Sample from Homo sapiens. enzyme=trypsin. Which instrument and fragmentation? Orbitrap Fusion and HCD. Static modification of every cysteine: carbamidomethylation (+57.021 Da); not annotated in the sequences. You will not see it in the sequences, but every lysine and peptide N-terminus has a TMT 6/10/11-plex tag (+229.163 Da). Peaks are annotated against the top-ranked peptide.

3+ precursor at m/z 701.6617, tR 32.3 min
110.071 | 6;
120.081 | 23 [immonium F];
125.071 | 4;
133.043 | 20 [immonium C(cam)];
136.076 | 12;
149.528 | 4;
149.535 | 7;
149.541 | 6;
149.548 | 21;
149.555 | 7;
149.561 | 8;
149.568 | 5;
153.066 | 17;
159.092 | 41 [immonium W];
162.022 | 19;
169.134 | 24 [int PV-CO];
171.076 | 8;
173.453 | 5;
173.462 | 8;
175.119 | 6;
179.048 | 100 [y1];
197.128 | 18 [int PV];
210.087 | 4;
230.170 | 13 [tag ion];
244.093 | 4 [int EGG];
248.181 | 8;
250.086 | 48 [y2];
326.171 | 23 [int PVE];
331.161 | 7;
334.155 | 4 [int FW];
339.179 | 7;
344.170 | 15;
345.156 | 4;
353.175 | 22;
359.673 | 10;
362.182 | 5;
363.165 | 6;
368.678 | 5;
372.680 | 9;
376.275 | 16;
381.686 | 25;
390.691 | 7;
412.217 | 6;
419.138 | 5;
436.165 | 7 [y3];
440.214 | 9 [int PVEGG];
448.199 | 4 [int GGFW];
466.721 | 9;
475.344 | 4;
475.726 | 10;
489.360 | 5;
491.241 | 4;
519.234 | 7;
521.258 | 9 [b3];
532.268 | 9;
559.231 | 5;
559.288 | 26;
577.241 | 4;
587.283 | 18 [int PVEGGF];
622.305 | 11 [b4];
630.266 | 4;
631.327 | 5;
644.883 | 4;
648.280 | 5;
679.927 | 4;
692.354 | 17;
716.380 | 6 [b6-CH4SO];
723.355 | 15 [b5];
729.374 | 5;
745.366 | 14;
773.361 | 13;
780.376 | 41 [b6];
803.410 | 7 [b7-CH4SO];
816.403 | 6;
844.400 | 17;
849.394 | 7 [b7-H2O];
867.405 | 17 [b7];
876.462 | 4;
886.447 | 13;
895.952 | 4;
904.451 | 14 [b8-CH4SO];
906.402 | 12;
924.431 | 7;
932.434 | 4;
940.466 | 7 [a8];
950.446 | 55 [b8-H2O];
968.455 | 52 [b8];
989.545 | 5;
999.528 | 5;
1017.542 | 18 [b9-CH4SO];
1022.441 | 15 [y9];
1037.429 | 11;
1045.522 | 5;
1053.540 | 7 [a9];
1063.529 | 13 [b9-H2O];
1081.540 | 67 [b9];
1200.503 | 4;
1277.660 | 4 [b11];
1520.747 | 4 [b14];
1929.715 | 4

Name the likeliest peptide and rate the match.
1) SGM(+15.99)TTGSTLPVEGGFWAC, 99%